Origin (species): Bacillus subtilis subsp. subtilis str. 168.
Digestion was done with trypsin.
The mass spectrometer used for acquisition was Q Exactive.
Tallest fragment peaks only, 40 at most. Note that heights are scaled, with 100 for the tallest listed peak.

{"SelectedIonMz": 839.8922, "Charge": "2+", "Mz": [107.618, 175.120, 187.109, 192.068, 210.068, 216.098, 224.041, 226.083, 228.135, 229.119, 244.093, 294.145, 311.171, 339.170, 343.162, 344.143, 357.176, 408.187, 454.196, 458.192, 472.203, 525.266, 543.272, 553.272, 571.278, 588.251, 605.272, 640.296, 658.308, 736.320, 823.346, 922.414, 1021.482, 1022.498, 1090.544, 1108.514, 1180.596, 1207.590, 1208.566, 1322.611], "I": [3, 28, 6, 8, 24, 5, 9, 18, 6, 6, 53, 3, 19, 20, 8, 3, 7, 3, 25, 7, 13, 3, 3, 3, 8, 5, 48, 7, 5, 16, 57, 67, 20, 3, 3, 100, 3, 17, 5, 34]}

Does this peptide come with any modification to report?
No, none.

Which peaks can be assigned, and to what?
y10 1108.514; y8 922.414; y7 823.346; b2 244.093; y5 605.272; y12 1322.611; y1 175.120; b4-H2O 454.196; b3-H2O 339.170; y9 1021.482; b2-H2O 226.083; y11 1207.590; y6 736.320; b4 472.203; int. NID 343.162; b5 571.278; b3 357.176; b6-H2O 640.296; int. ID 229.119; int. VS 187.109; int. NI 228.135; y5-NH3 588.251; b6 658.308; a2 216.098

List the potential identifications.
* ENIDVSVVSMPSMDR (confidence 99%)

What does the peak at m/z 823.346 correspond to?
The signal at m/z 823.346 is annotated y7: the last 7 residues (SMPSMDR), charge 1+.

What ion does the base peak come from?
m/z 1108.514, ion y10, the last 10 residues (SVVSMPSMDR), charge 1+.

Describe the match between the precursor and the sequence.
Error -0.2 ppm vs. calculated m/z 839.8924.